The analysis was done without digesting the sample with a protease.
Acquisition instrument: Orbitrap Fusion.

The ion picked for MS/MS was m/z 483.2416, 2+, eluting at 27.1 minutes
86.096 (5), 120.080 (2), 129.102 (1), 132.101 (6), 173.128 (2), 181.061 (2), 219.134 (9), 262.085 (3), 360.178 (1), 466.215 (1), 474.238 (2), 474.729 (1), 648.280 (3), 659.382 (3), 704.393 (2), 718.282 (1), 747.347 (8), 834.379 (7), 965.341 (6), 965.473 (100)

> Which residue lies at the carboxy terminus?
Leucine or isoleucine, symbol L/I.

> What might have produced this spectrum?
NM[Oxidation]NKGSVSL
Reliability: 0.99
Competing matches: nothing close

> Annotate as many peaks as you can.
132.101	y1+
219.134	y2+
704.393	y7+
262.085	b2+
648.280	b6+
747.347	b7+
834.379	b8+
474.238	p-H2O++
474.729	p-NH3++
965.473	p+
86.096	imm L/I